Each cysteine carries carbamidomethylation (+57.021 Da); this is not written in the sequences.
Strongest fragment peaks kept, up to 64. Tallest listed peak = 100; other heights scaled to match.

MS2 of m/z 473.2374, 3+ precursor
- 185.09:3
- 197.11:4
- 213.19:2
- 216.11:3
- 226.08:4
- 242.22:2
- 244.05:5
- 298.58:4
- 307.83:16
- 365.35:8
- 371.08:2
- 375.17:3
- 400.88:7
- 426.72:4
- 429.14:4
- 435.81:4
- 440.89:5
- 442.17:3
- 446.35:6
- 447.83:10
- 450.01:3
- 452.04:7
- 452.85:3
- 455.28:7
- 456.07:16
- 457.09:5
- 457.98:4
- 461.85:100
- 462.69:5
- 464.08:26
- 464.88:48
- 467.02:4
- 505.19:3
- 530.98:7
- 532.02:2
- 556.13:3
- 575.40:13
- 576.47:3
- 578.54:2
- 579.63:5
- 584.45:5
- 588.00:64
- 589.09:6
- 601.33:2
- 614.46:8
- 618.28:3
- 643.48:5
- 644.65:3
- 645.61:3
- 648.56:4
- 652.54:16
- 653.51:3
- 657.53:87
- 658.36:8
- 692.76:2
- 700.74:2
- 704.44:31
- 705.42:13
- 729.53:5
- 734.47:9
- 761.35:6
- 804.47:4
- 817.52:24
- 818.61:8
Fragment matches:
  614.46 y5
  307.83 y5(2+)
  729.53 y6
  365.35 y6(2+)
  588.00 y10(2+)
  652.54 y11(2+)
  244.05 b2
  505.19 b4
  618.28 b5
  804.47 b7
  226.08 b2-18
  216.11 a2
First choice: NENM(ox)LADPEKLK
Probability correct: 99%
Monoisotopic mass: 1416.6919 Da
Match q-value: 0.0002
From protein: Leucine--tRNA ligase (leuS, A6QHU1)
Location: 509-520
Species: Staphylococcus aureus
Measured neutral mass: 1416.690 Da
Order taken from the database: N3-M4, P8-K12

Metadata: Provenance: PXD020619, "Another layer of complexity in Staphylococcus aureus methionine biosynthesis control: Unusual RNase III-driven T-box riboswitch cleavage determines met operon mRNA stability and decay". This sample is of Staphylococcus aureus subsp. aureus str. Newman origin. Sample conditions: strain: Newman; material: cells; medium: chemically defined medium without methionine; treatment: methionine addition after methionine deprivation; dose: 10 mM methionine; time: 60 min after methionine addition; method: Orbitrap Elite, label-free. Protease for the digest: trypsin. Method used for fragmentation: CID. MS2 resolution: low (0.5 m/z tolerance).